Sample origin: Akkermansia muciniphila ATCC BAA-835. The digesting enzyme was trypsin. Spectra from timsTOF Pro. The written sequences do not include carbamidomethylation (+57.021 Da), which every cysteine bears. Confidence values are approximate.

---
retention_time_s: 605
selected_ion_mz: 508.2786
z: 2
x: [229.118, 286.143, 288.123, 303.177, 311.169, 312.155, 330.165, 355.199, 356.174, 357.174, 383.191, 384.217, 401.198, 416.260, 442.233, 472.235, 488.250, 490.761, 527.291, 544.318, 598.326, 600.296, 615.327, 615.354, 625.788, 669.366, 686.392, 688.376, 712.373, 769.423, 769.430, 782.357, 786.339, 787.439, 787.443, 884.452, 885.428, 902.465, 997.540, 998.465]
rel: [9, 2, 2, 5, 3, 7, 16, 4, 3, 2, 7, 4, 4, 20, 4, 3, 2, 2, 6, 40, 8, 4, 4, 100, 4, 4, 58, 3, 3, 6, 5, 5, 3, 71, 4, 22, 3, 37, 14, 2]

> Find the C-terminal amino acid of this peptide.
Arginine, i.e. R.

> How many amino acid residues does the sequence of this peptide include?
A total of 9 residues.

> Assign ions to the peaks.
303.18 (y2 +QR); 416.26 (y3 +L); 544.32 (y4 +Q); 615.35 (y5 +A); 686.39 (y6 +A); 787.44 (y7 +T); 902.47 (y8 +D); 229.12 (b2 +LD); 330.17 (b3 +T); 401.20 (b4 +A); 472.24 (b5 +A); 600.30 (b6 +Q); 527.29 (y4-NH3); 598.33 (y5-NH3); 669.37 (y6-NH3); 769.43 (y7-H2O); 884.45 (y8-H2O); 312.16 (b3-H2O); 383.19 (b4-H2O)

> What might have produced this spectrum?
LDTAAQLQR (almost certain, 99%)

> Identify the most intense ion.
The ion y5 gives the peak at m/z 615.354; it corresponds to the last 5 residues (AQLQR), charge 1+.

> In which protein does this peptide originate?
DUF4398 domain-containing protein (Amuc_1904, B2UNK2), residues 80 to 88.

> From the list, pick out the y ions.
y2, y3, y4, y5, y6, y7 and y8.

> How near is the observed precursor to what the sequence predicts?
Calculated m/z: 508.2802; error: -3.1 ppm.